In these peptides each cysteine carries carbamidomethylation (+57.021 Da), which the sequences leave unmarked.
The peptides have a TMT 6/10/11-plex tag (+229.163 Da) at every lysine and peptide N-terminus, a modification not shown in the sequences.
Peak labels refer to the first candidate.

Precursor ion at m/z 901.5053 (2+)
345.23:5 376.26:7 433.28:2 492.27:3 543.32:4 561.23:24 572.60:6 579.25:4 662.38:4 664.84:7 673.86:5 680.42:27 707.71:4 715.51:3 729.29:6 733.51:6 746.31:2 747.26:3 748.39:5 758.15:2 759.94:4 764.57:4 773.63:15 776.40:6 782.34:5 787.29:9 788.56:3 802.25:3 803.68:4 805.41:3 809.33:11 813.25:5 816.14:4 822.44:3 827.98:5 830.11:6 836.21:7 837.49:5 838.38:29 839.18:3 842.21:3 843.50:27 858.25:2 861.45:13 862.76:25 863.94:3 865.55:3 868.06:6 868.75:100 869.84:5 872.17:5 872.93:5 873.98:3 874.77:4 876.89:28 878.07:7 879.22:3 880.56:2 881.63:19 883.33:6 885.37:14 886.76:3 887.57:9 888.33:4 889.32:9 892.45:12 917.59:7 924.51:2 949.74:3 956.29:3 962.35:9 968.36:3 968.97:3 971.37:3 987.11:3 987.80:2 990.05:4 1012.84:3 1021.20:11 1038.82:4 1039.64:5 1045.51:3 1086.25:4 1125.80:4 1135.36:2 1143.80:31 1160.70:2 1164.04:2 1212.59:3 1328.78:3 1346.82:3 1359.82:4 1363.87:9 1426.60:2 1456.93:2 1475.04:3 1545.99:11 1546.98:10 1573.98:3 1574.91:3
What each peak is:
376.26 y1 +K
733.51 y2 +K
917.59 y4 +AL
1143.80 y6 +PE
345.23 b1 +D
492.27 b2 +F
885.37 b5 +S[+79.9663]PE
956.29 b6 +A
1426.60 b8 +LK
715.51 y2-H2O
1125.80 y6-H2O
1359.82 y8-H3PO4
680.42 y8-H3PO4²⁺
561.23 b3-H3PO4
787.29 b5-H3PO4
971.37 b7-H3PO4
1328.78 b8-H3PO4
892.45 prec-H2O²⁺
Candidate sequences:
* DFS[+79.9663]PEALKK 99%
Calculated mass: 1800.9995 Da
Mass error: -1.9 ppm
Matched intensity: 22%
Cleavages seen: 7 of 8
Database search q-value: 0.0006
Species: Homo sapiens
Measured neutral mass: 1800.996 Da
Order not shown by the fragments: P4-E5

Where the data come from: Species: Homo sapiens. The sample: strain: HEK293T; material: cells; extract: phosphopeptide enrichment (Fe-NTA); fraction: 6. Proteins were cut into peptides with trypsin. Data were collected with CID fragmentation on Orbitrap Fusion Lumos. Fragment masses are of low resolution, good to about 0.5 m/z.